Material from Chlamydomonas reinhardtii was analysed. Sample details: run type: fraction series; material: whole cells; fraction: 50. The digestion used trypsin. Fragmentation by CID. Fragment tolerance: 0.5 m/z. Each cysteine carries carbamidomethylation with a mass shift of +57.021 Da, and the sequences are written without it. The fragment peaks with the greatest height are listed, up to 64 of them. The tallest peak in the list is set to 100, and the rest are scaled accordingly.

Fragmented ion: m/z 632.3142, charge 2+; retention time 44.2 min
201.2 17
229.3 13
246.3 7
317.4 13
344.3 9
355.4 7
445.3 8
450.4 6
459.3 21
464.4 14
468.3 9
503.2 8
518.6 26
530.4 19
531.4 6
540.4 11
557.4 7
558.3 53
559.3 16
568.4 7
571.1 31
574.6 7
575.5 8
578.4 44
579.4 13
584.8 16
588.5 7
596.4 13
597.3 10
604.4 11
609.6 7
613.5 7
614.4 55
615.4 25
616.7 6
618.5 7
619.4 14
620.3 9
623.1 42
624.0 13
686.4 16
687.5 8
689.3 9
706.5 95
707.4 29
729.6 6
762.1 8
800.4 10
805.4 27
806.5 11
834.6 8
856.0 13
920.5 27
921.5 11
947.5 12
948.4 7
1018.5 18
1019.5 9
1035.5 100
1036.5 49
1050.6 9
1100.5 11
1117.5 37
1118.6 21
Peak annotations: 246.3 = y2 +VK, 317.4 = y3 +A, 464.4 = y4 +F, 578.4 = y5 +N, 706.5 = y6 +Q, 805.4 = y7 +V, 920.5 = y8 +D, 1035.5 = y9 +D, 518.6 = y9(2+), 344.3 = b3 +DID, 459.3 = b4 +D, 558.3 = b5 +V, 686.4 = b6 +Q, 800.4 = b7 +N, 947.5 = b8 +F, 1018.5 = b9 +A, 1117.5 = b10 +V, 540.4 = b5-H2O, 1100.5 = b10-NH3, 201.2 = a2, 229.3 = b2 or y2-NH3, 623.1 = p-H2O(2+), 559.3 = b5+i, 579.4 = y5+i, 687.5 = b6+i, 707.4 = y6+i, 806.5 = y7+i, 921.5 = y8+i, 948.4 = b8+i, 1019.5 = b9+i, 1036.5 = y9+i, 1118.6 = b10+i
ID: DIDDVQNFAVK
Reliability: 99%
Lower-ranked matches: none in contention
Modified residues: none
Monoisotopic mass: 1262.6143 Da
Precursor error: -0.3 ppm
Bonds covered: 9 of 10
Organism: Chlamydomonas reinhardtii
Neutral mass: 1262.614 Da
Residues the ladder does not order: D1-I2